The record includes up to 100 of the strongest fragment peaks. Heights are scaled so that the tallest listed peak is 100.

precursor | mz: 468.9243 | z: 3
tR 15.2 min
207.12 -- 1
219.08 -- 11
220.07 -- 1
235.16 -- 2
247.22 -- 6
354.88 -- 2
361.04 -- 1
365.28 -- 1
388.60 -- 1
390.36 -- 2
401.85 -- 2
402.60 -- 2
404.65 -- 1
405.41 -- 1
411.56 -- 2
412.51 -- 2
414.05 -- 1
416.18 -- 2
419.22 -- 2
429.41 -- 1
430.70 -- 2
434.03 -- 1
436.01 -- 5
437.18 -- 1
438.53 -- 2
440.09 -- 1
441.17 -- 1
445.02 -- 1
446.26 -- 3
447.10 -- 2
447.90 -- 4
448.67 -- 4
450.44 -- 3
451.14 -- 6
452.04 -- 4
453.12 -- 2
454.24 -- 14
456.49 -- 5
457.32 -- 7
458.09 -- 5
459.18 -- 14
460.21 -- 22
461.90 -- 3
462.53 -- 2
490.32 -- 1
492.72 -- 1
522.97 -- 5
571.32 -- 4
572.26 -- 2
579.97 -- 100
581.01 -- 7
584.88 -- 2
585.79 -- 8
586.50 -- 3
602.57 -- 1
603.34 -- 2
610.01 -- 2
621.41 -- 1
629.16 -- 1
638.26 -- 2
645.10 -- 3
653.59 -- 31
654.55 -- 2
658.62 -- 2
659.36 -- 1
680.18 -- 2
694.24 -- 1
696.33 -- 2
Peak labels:
mz,ion
419.22,y4+
522.97,y10++
579.97,y11++
653.59,y12++
247.22,b2+
219.08,a2+
Sequence: VFNNQAQLASGKK
Chance of being right: 0.99
Mods: none
Chemical formula: C61H101N19O19
Monoisotopic mass: 1403.7521 Da
Mass error: -0.7 ppm
Cleavages seen: 4 of 12
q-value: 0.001
Protein's organism: Vibrio cholerae
Order taken from the database: N4-A9, S10-K13

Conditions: Organism(s): Vibrio cholerae. Pooled culture supernatants (20 µg protein) run on 10% Bis-Tris gel, cut into ten segments, reduced, alkylated, trypsin-digested; nanoLC-MS/MS on NanoAcquity with LTQ Orbitrap Velos, data-dependent top-15 acquisition. The sample: strain: N16961 (El Tor O1); material: culture supernatant; genotype: wild type; medium: LB broth; fraction: gel segment 10. Proteins were subjected to digestion with trypsin. The peptides were measured on LTQ Orbitrap Velos. Fragment tolerance: 0.5 m/z.